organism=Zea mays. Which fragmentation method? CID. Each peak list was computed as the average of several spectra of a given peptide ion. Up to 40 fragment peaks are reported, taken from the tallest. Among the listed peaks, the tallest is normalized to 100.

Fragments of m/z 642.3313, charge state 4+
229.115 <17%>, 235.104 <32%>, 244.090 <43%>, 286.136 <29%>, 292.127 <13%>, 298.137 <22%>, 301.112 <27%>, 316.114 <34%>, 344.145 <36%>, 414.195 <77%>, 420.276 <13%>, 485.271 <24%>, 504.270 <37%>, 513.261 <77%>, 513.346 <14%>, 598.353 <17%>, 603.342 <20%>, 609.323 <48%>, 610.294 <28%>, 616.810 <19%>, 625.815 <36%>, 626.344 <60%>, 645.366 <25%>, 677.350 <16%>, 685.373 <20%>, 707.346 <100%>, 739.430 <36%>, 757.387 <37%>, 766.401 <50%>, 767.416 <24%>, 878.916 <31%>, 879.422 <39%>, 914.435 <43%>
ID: NEGLVLLADEVYQENIYVDNKK - 99%
PTMs: none
Elemental formula: C114H180N28O39
Calculated mass: 2565.2962 Da
Peaks accounted for:
707.346: y11^2
513.261: b5
414.195: b4
626.344: b6
766.401: y6
609.323: b6-NH3
244.090: b2
914.435: y15^2
879.422: y14^2 iso1
504.270: y4
625.815: y10^2
344.145: int. DEV
739.430: b7
316.114: int. ADE
878.916: y14^2
301.112: b3
767.416: y6 iso1
485.271: a5
603.342: y5
616.810: y10-H2O^2
598.353: a6
229.115: int. EV
292.127: int. YQ